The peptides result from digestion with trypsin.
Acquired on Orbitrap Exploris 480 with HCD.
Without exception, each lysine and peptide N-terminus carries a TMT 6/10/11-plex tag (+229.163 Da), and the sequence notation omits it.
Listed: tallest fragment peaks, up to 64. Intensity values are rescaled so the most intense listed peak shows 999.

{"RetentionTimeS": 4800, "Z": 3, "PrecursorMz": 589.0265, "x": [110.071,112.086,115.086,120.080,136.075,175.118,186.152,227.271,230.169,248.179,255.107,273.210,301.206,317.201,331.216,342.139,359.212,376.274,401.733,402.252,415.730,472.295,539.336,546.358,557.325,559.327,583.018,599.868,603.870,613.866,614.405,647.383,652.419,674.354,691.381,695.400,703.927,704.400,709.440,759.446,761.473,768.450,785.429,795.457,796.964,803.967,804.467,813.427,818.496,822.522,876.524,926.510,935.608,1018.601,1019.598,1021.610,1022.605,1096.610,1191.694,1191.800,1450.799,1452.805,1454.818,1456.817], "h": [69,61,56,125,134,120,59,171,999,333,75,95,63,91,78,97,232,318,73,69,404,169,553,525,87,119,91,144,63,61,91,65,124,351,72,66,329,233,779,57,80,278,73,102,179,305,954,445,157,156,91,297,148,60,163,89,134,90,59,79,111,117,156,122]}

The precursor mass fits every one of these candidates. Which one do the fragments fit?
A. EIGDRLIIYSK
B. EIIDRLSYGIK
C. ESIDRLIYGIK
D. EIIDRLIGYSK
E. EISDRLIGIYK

EISDRLIGIYK (E). Count of matched b and y ions: 6 for A, 7 for B, 12 for C, 6 for D and 18 for E.

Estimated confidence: 99%
Assignments:
376.274 y1
539.336 y2
652.419 y3
709.440 y4
822.522 y5
935.608 y6
546.358 y7^2
603.870 y8^2
647.383 y9^2
703.927 y10^2
359.212 b1
472.295 b2
559.327 b3
674.354 b4
415.730 b5^2
557.325 b8^2
613.866 b9^2
695.400 b10^2
813.427 b5-NH3
926.510 b6-NH3
1096.610 b8-NH3
331.216 a1
583.018 parent-H2O^3
112.086 immonium R-NH3
136.075 immonium Y
230.169 cleaved tag